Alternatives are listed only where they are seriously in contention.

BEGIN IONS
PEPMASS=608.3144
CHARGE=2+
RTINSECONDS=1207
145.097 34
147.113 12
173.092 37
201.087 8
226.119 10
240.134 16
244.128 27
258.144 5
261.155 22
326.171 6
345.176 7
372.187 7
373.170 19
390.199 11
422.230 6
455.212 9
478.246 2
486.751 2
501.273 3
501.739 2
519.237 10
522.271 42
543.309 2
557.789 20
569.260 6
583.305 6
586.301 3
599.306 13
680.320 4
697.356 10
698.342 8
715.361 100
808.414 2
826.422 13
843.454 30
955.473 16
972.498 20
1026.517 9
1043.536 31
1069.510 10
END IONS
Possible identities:
* TAAEKPVEENK (near certain)
Chemical formula: C51H86N14O20; Monoisotopic mass: 1214.6143 Da; Precursor mass error: -0.0 ppm; Intensity explained: 97%; Protein match: Histone H2B (AXX17_At1g07480, A0A178WBK5); Protein positions: 14-24; Organism: Arabidopsis thaliana; Stretches of unproven order: P6-V7
Fragment ions:
m/z 145.10: a2
m/z 147.11: y1
m/z 173.09: b2
m/z 201.09: AE internal
m/z 226.12: b3-H2O
m/z 240.13: EK-H2O internal
m/z 244.13: b3
m/z 258.14: EK internal
m/z 261.16: y2
m/z 326.17: PVE internal
m/z 345.18: a4
m/z 372.19: y3-H2O
m/z 373.17: b4
m/z 390.20: y3
m/z 422.23: y7++
m/z 455.21: PVEE internal
m/z 478.25: b9++
m/z 486.75: y8++
m/z 501.27: b5
m/z 519.24: y4
m/z 522.27: y9++
m/z 557.79: y10++
m/z 569.26: PVEEN internal
m/z 599.31: precursor-H2O++
m/z 697.36: y6-H2O
m/z 698.34: y6-NH3
m/z 715.36: y6
m/z 808.41: b8-H2O
m/z 826.42: b8
m/z 843.45: y7
m/z 955.47: b9
m/z 972.50: y8
m/z 1026.52: y9-NH3
m/z 1043.54: y9
m/z 1069.51: b10

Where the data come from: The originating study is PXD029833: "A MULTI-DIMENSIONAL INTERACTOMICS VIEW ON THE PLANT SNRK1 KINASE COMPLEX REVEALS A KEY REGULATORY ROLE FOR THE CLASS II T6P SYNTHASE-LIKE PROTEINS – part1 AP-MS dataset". Species sampled: Arabidopsis thaliana. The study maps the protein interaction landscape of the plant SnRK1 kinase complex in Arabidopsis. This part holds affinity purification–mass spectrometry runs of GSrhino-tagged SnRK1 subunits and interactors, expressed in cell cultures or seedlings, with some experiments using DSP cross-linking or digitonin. Proteolytic enzyme: trypsin.